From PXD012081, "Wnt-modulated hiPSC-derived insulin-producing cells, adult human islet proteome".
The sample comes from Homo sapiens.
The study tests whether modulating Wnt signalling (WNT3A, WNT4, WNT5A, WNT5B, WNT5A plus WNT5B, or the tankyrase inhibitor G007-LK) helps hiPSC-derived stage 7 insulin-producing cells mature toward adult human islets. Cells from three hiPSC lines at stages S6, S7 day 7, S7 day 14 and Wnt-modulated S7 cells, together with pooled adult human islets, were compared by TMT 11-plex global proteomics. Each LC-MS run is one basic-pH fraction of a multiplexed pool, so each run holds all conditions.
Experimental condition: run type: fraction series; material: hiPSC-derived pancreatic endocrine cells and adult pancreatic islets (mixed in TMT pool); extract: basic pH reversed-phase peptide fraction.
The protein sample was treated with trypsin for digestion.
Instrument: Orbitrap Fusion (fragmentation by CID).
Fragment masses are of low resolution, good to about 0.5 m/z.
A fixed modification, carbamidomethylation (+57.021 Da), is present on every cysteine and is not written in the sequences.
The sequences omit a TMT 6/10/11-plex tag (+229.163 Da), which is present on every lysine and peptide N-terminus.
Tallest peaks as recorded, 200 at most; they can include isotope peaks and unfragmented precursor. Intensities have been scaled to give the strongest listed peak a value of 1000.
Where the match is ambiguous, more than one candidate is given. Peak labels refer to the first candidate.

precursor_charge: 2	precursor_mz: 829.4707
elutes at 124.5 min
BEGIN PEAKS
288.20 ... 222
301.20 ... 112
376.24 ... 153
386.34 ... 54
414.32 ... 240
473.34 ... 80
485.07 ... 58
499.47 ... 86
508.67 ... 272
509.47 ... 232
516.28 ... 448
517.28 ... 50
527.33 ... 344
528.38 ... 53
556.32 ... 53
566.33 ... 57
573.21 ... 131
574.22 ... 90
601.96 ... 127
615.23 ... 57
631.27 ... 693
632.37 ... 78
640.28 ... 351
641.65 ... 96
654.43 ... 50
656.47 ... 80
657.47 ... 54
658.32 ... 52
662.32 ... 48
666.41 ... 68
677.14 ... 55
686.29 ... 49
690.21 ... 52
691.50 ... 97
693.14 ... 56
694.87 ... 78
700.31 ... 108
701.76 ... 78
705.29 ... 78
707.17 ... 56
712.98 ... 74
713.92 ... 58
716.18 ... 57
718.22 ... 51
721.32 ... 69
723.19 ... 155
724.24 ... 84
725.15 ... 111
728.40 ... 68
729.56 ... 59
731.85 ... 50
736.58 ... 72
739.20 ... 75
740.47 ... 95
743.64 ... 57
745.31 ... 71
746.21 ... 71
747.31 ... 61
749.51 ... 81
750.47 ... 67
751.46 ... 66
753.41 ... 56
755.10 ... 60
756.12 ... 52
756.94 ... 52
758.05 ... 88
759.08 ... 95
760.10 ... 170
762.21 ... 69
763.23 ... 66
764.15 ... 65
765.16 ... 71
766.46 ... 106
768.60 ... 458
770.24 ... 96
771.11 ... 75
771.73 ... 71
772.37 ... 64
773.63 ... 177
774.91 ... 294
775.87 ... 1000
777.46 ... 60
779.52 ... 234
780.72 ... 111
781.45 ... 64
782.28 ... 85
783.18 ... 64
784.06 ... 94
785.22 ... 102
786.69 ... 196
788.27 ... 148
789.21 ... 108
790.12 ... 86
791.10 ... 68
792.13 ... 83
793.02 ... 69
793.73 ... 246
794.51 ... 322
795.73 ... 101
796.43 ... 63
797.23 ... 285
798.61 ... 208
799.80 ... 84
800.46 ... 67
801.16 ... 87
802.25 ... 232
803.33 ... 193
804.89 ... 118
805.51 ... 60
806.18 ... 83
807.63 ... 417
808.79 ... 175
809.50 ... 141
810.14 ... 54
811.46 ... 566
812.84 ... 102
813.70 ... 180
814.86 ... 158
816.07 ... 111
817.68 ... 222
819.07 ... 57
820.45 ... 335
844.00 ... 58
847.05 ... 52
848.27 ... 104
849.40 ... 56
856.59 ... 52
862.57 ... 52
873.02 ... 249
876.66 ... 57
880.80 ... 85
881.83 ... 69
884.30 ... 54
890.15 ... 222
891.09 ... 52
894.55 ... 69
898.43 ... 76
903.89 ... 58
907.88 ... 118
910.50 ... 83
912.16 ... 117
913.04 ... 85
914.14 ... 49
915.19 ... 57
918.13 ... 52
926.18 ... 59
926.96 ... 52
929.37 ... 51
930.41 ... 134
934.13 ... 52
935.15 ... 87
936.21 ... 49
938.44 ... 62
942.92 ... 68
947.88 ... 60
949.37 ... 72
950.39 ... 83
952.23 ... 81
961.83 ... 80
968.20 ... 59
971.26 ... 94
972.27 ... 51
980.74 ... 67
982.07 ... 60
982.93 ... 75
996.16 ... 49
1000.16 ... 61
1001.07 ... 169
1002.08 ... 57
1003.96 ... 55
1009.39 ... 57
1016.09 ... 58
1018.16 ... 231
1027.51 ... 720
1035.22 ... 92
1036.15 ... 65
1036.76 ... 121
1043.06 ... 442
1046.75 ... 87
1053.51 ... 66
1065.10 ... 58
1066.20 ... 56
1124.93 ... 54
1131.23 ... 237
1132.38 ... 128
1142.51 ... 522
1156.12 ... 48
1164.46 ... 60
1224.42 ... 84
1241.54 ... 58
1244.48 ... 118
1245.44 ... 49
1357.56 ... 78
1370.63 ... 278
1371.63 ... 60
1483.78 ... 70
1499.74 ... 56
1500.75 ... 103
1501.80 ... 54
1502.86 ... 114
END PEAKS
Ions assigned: 288.20 y2, 301.20 b1, 414.32 b2, 516.28 y4, 517.28 y4 iso1, 527.33 b3, 528.38 b3 iso1, 631.27 y5, 632.37 y5 iso1, 640.28 b4, 740.47 a5, 768.60 b5, 820.45 p-H2O²⁺, 890.15 y8, 891.09 y8 iso1, 894.55 b7-H2O, 1027.51 b8, 1142.51 b9, 1241.54 b10, 1244.48 y11, 1245.44 y11 iso1, 1357.56 y12, 1370.63 b11, 1371.63 b11 iso1, 1483.78 b12
Proposed peptide: ALLIQGSN(+0.98)DVEIR (confidence 99%)
PTMs: deamidation on N8; Molecular formula: C69[13C]4H125N18[15N]O24; Monoisotopic mass: 1656.9249 Da; Cleavages seen: 10 of 12